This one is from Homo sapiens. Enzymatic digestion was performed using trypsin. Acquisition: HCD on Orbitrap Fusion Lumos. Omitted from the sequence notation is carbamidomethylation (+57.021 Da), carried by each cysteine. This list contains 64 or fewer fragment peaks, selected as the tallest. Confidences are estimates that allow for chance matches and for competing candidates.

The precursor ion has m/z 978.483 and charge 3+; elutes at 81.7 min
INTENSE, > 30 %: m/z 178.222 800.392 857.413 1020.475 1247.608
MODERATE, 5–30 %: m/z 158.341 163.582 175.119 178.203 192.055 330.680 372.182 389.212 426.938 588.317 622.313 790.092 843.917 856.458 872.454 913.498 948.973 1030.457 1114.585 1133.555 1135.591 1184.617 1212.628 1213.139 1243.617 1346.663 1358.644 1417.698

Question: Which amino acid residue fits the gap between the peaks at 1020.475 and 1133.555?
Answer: The distance between the peaks is 113.080, which fits the residue mass of leucine or isoleucine (L/I), 113.084.

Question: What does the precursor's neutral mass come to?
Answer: In daltons, 2932.427, from (m/z − 1.00728) × 3.

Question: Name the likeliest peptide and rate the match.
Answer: EK[+114.0429]ITAQSIEELCAVNLYGPDAQVDR
Conf.: confident, 99%

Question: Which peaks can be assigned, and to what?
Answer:
175.12,y1
372.18,b2
389.21,y3
588.32,y5
622.31,b10++
800.39,y7
843.92,b14++
857.41,y8
872.45,b7
948.97,b16-NH3++
1020.48,y9
1114.59,b9
1133.56,y10
1243.62,b10
1247.61,y11
1346.66,y12
1417.70,y13

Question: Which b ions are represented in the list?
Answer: b2, b7, b9, b10 and b14.

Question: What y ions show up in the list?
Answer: y1, y3, y5, y7, y8, y9, y10, y11, y12 and y13.

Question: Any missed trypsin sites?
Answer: It has none.

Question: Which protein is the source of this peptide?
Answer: DNA-dependent protein kinase catalytic subunit (PRKDC, P78527), residues 1421 to 1445.